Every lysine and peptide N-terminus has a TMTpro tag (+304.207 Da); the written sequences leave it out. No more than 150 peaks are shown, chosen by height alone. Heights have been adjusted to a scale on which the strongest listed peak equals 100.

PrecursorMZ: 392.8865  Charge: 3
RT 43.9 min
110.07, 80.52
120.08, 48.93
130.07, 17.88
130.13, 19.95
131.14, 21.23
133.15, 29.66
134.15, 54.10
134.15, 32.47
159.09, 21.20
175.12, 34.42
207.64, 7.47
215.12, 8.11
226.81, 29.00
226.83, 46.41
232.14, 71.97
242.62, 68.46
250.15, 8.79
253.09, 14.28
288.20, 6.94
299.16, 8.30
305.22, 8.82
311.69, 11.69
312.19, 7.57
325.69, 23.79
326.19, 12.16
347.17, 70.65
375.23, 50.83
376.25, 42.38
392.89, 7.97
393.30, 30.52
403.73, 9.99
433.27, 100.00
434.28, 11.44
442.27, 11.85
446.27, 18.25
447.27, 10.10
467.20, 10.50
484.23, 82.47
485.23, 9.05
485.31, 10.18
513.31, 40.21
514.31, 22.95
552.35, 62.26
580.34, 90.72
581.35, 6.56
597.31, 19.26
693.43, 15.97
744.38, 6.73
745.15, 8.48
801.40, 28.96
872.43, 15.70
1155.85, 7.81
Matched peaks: 433.27 b(2), 580.34 b(3), 484.23 y(4), 110.07 imm(H), 232.14 y(2), 347.17 y(3), 242.62 y(4)++, 552.35 a(3), 134.15 reporter, 120.08 imm(F), 376.25 b(1), 175.12 y(1), 134.15 reporter, 133.15 reporter, 801.40 y(7), 131.14 reporter, 130.13 reporter, 597.31 y(5), 693.43 b(4), 253.09 int. HD, 434.28 b(2) iso1, 467.20 y(4)-NH3, 485.23 y(4) iso1, 305.22 tag ion, 299.16 y(5)++, 215.12 y(2)-NH3, 392.89 prec+++, 744.38 y(6), 581.35 b(3) iso1
Candidate: AGFLHDGR (0.99)
Modifications: only the fixed ones
Chemical formula: C46[13C]7H82N14[15N]2O14
From protein: Thiol oxidoreductase (Bd0577, Q6MQA2)
Taxon: Bdellovibrio bacteriovorus
Order taken from the database: none

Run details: Material from Bdellovibrio bacteriovorus HD100 was analysed. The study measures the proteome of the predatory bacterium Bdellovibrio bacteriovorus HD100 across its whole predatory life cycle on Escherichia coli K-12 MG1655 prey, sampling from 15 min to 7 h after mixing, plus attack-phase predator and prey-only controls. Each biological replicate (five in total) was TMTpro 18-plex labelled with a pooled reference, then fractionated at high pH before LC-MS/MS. Recorded for this sample: strain: HD100 and K-12 MG1655; material: cell pellet; genotype: wild type; medium: Ca/HEPES buffer. The peptides come from proteins digested with trypsin. Tandem mass spectra were obtained on Orbitrap Fusion Lumos.